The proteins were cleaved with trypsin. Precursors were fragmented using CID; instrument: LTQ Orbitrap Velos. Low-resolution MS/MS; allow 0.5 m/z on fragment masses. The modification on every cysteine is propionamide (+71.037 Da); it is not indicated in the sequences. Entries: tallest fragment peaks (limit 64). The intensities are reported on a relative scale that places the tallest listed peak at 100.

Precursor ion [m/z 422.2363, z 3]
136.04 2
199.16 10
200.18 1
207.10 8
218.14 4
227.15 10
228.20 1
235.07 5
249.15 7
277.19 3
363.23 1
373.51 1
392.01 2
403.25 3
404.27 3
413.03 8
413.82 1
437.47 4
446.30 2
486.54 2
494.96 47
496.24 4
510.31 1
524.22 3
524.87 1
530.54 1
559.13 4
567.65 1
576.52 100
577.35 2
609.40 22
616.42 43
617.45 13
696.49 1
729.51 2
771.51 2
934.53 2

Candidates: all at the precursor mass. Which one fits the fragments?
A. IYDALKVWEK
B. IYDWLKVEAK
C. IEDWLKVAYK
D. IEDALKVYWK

Answer: B

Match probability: 99%
Fragment assignments: y(9)(2+) 576.52 | y(8)(2+) 494.96 | a(2) 249.15 | y(2) 218.14 | y(7)(2+) 437.47 | b(8)(2+) 524.22 | b(2) 277.19 | b(3) 392.01 | y(4) 446.30